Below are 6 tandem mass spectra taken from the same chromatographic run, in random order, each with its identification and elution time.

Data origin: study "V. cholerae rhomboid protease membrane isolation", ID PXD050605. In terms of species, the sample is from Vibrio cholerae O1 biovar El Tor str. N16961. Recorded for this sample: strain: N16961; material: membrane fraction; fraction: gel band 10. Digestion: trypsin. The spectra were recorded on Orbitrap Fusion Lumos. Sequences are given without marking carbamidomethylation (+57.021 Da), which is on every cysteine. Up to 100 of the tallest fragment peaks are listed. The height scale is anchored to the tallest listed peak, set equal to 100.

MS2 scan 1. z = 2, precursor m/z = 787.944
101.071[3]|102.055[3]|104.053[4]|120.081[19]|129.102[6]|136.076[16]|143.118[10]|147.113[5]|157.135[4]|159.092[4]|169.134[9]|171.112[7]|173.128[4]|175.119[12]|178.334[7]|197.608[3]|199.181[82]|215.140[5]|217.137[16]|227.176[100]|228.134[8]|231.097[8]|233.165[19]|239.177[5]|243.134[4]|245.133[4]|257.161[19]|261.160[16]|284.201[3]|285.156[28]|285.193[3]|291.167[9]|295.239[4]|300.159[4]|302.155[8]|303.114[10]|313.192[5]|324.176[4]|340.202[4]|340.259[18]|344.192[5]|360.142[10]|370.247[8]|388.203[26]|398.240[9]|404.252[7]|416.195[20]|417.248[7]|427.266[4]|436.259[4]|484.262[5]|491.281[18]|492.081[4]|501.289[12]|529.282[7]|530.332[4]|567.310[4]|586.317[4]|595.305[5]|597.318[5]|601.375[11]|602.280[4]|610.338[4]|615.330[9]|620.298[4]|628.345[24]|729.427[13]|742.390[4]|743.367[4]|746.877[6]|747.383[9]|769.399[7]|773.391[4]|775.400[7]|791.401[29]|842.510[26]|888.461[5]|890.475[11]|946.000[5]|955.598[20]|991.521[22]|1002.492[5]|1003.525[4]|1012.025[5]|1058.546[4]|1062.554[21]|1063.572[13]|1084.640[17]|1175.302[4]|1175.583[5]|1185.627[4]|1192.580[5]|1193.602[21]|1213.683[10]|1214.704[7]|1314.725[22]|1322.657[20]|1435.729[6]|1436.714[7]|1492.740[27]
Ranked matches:
#1 FLTEEIIQAIIER [99%]
Interpreted peaks: 101.071 = imm. Q, 102.055 = imm. E, 120.081 = imm. F, 175.119 = y1, 233.165 = a2, 261.160 = b2, 417.248 = y3, 530.332 = y4, 601.375 = y5, 602.280 = b5-H2O, 620.298 = b5, 729.427 = y6, 842.510 = y7, 955.598 = y8, 1084.640 = y9, 1213.683 = y10, 1314.725 = y11
Apparently also in the isolation window: LLIMGGGIIGLEMATVYHSLGSK (3+, m/z 787.43): 147.113 = y1, 227.176 = b2, 291.167 = y3, 340.259 = b3, 404.252 = y4, 491.281 = y5, 628.345 = y6, 890.475 = y8, 991.521 = y9, 1193.602 = y11, 1435.729 = y13
RT (min): 25.1

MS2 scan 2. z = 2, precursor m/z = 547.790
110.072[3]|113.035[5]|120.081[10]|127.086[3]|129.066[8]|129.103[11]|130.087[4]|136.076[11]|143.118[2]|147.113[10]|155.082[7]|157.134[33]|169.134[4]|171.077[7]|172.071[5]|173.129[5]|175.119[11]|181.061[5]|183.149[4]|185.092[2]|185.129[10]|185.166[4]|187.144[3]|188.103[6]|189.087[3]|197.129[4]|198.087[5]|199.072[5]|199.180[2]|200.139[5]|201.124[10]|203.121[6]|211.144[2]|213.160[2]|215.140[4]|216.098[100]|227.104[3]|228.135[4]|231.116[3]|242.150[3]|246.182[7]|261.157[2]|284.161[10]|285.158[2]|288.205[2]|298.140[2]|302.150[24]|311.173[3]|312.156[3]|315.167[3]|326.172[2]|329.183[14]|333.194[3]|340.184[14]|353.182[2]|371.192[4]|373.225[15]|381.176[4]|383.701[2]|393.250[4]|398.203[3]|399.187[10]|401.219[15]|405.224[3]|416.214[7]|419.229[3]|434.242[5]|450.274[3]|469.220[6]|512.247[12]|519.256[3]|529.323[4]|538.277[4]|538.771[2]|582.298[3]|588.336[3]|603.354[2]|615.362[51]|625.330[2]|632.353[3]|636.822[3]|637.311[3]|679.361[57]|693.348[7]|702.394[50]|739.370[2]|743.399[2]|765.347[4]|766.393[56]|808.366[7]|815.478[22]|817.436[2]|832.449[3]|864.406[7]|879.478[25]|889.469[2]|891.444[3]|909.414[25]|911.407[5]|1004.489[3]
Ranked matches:
#1 TNISPIFM(ox)R [90%]
Interpreted peaks: 120.081 = imm. F, 175.119 = y1, 188.103 = a2, 198.087 = b2-H2O, 199.072 = b2-NH3, 216.098 = b2, 311.173 = b3-H2O, 312.156 = b3-NH3, 315.167 = int NIS, 329.183 = b3, 340.184 = y5(2+), 383.701 = y6(2+), 398.203 = b4-H2O, 399.187 = b4-NH3, 405.224 = y3-CH4SO, 416.214 = b4, 469.220 = y3, 615.362 = y5-CH4SO, 679.361 = y5, 702.394 = y6-CH4SO, 766.393 = y6, 815.478 = y7-CH4SO, 879.478 = y7
RT (min): 19.0

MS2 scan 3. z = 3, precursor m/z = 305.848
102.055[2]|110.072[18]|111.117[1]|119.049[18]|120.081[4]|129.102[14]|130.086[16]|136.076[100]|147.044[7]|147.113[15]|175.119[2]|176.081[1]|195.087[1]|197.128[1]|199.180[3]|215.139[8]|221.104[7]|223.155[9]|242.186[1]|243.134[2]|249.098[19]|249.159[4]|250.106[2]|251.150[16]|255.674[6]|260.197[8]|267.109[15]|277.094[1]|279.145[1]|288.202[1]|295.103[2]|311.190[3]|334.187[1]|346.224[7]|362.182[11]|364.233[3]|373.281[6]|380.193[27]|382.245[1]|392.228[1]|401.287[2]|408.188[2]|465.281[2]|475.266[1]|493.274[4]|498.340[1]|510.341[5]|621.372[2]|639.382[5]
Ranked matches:
#1 YLEHLLK [99%]
Interpreted peaks: 102.055 = imm. E, 110.072 = imm. H, 129.102 = y1-H2O, 130.086 = y1-NH3, 136.076 = imm. Y, 147.113 = y1, 215.139 = int LE-CO, 223.155 = int HL-CO, 242.186 = y2-H2O, 243.134 = int LE, 249.098 = int EH-H2O, 249.159 = a2, 251.150 = int HL, 255.674 = y4(2+), 260.197 = y2, 267.109 = int EH, 311.190 = y5-H2O(2+), 362.182 = int LEH-H2O, 364.233 = int HLL, 373.281 = y3, 380.193 = int LEH, 493.274 = int LEHL, 510.341 = y4, 621.372 = y5-H2O, 639.382 = y5
RT (min): 17.8

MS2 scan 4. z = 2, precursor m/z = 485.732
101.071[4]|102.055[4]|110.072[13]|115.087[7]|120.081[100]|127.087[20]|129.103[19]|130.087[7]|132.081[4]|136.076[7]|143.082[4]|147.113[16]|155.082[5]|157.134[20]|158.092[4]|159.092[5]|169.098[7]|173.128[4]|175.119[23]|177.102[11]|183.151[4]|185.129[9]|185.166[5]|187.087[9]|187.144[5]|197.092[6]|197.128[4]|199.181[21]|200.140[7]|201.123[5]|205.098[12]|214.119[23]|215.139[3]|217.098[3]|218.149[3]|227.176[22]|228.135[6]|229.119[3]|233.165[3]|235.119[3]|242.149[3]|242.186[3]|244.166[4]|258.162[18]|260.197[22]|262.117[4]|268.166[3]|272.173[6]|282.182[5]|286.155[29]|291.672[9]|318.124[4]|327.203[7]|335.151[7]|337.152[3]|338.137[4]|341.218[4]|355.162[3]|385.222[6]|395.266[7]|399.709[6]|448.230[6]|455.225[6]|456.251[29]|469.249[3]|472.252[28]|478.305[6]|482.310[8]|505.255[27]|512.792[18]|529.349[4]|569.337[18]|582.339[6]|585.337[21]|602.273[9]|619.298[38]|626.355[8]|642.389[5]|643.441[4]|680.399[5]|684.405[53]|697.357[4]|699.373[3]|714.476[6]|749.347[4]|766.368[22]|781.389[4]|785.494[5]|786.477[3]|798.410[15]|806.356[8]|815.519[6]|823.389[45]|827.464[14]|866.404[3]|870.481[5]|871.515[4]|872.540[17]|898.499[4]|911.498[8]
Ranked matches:
#1 FGFNGLCR [99%]
Interpreted peaks: 120.081 = imm. F, 158.092 = y1-NH3, 175.119 = y1, 177.102 = a2, 187.087 = b2-H2O, 205.098 = b2, 318.124 = y2-NH3, 335.151 = y2, 448.230 = y3, 505.255 = y4, 602.273 = y5-NH3, 619.298 = y5, 749.347 = y6-NH3, 766.368 = y6, 806.356 = y7-NH3, 823.389 = y7
RT (min): 20.3

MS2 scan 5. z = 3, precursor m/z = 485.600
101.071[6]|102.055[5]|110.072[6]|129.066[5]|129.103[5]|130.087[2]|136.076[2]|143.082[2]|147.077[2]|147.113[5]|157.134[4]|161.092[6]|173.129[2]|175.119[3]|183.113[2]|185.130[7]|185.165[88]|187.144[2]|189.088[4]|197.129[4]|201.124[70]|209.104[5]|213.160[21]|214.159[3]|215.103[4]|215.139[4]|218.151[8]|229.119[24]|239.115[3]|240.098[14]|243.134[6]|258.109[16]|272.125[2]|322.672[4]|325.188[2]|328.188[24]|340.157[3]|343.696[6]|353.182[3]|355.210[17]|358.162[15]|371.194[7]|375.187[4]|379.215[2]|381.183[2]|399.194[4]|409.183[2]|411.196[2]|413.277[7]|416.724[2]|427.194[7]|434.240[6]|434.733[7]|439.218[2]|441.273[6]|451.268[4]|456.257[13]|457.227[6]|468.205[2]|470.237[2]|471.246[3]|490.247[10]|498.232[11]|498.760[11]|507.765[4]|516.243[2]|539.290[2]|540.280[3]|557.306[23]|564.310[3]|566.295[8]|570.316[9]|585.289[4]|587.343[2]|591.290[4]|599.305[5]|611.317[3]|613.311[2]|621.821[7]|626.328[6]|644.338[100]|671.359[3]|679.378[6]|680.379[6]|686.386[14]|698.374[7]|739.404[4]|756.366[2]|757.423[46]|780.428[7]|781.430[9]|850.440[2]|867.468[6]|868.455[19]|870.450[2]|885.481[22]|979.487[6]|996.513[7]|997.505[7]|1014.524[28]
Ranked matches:
#1 LVDIEQISTTHAK [99%]
Interpreted peaks: 101.071 = imm. Q, 102.055 = imm. E, 110.072 = imm. H, 129.103 = y1-H2O, 130.087 = y1-NH3, 147.113 = y1, 185.165 = a2, 201.124 = y2-NH3, 209.104 = int HA, 213.160 = b2, 215.103 = int VD, 215.139 = int IE-CO, 218.151 = y2, 229.119 = int DI, 239.115 = int TH, 240.098 = int EQ-H2O, 243.134 = int IE, 258.109 = int EQ, 322.672 = y6(2+), 328.188 = b3, 353.182 = int IEQ-H2O, 355.210 = y3, 358.162 = int DIE, 371.194 = int IEQ, 379.215 = y7(2+), 411.196 = int TTHA, 413.277 = a4, 427.194 = int STTH, 434.240 = y8-H2O(2+), 434.733 = y8-NH3(2+), 441.273 = b4, 456.257 = y4, 498.760 = y9-H2O(2+), 507.765 = y9(2+), 539.290 = y5-H2O, 540.280 = y5-NH3, 557.306 = y5, 564.310 = y10(2+), 570.316 = b5, 613.311 = y11-NH3(2+), 621.821 = y11(2+), 626.328 = y6-H2O, 644.338 = y6, 671.359 = y12(2+), 698.374 = b6, 757.423 = y7, 867.468 = y8-H2O, 868.455 = y8-NH3, 885.481 = y8, 996.513 = y9-H2O, 997.505 = y9-NH3, 1014.524 = y9
Apparently also in the isolation window: TSTLDYIR (2+, m/z 484.76): 175.119 = y1, 189.088 = b2, 451.268 = y3, 566.295 = y4, 679.378 = y5, 780.428 = y6
RT (min): 17.6

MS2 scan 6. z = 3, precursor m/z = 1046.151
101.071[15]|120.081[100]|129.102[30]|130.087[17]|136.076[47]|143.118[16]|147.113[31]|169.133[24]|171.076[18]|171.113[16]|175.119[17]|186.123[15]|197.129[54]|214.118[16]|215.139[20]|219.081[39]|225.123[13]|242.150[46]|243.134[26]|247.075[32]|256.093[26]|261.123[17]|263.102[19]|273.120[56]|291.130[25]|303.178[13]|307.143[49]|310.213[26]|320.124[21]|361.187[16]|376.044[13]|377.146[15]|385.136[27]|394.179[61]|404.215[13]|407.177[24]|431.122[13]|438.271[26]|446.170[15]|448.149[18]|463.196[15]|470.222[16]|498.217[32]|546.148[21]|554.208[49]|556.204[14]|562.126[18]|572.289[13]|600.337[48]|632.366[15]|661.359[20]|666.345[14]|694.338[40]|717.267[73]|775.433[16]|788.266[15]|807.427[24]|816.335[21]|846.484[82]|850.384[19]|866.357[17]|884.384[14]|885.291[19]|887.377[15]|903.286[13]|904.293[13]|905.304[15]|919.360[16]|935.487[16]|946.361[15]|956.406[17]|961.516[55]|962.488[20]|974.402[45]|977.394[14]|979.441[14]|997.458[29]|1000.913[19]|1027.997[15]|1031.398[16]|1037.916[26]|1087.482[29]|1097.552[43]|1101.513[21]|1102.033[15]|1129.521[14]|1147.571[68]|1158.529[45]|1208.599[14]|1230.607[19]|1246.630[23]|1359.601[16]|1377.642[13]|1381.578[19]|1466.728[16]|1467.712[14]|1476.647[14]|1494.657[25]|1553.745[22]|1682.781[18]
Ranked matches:
#1 DMFDNVNVFMQIESGYVGEDGKGSTLGAR [99%]
Interpreted peaks: 101.071 = imm. Q, 120.081 = imm. F, 136.076 = imm. Y, 175.119 = y1, 219.081 = a2, 242.150 = int LGA, 247.075 = b2, 303.178 = y3, 361.187 = int NVF, 377.146 = int FDN, 407.177 = int FMQ, 661.359 = y7, 846.484 = y9, 961.516 = y10, 962.488 = y19(2+), 1027.997 = y20(2+), 1101.513 = y21(2+), 1147.571 = y12, 1246.630 = y13, 1466.728 = y15, 1553.745 = y16, 1682.781 = y17
RT (min): 24.3